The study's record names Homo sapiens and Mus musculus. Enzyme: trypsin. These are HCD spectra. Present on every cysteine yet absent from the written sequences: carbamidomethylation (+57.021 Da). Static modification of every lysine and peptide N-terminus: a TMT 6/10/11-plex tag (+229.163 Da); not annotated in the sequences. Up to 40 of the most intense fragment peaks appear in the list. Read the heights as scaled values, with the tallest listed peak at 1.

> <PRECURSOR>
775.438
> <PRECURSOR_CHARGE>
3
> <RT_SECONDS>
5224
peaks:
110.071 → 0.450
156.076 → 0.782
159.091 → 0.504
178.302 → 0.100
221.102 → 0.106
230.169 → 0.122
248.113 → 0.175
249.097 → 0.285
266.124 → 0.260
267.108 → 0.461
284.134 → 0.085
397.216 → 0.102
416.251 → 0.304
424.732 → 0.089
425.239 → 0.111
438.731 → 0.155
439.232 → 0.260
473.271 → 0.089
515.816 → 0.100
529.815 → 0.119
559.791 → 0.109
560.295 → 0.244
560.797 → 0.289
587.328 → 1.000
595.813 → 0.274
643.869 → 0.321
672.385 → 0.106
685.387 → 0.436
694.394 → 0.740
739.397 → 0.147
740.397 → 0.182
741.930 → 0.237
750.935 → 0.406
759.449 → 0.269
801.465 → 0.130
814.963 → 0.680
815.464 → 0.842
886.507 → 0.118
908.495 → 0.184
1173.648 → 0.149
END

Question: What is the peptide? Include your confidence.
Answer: EKDNIDITLQWLIQH
Estimated probability: 99%

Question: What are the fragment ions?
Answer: y1 at 156.076, y2 at 284.134, y3 at 397.216, b3^2+ at 416.251, b4^2+ at 473.271, b5^2+ at 529.815, b6 at 1173.648, b6^2+ at 587.328, b7^2+ at 643.869, b8^2+ at 694.394, b9^2+ at 750.935, b10^2+ at 814.963, y2-18 at 266.124, y2-17 at 267.108, b8-18^2+ at 685.387, b9-18^2+ at 741.930, imm. H at 110.071, imm. W at 159.091, whole tag at 230.169, b10^2+ isotope at 815.464

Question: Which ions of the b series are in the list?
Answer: b3, b4, b5, b6, b7, b8, b9 and b10.

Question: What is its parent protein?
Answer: ADP-ribosylation factor-like protein 8A (ARL8A, Q96BM9, Homo sapiens), residues 166 to 180; it is shared, with other genes numbering 3.

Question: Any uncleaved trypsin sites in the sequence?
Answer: Uncut after K2; total 1.